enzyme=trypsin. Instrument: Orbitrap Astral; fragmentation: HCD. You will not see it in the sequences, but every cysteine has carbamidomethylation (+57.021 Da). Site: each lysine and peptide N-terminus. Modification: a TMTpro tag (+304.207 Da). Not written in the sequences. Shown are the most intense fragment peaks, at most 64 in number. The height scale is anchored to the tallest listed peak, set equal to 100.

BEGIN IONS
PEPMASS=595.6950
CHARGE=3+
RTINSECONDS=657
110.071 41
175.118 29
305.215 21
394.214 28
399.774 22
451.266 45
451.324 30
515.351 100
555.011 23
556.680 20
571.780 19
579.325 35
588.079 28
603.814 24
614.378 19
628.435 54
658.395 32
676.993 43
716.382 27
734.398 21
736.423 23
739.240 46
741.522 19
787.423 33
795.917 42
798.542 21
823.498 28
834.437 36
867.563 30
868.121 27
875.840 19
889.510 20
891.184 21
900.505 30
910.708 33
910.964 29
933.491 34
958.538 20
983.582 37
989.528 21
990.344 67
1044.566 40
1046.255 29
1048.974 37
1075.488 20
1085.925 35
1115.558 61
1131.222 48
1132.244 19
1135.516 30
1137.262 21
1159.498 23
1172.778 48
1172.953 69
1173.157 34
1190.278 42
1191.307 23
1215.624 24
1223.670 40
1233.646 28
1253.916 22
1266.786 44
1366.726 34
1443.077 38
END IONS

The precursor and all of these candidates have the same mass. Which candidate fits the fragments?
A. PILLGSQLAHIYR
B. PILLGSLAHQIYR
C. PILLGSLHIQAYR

Candidate B: PILLGSLAHQIYR. The number of matched b and y ions is 9 for A, 12 for B and 10 for C.

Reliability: confident, 99%
Assignments:
110.071,immonium H
175.118,y1+
305.215,whole tag
394.214,y6++
451.266,y3+
515.351,b2+
579.325,y4+
628.435,b3+
716.382,y5+
741.522,b4+
787.423,y6+
798.542,b5+
867.563,b6-H2O+
900.505,y7+
1044.566,y9+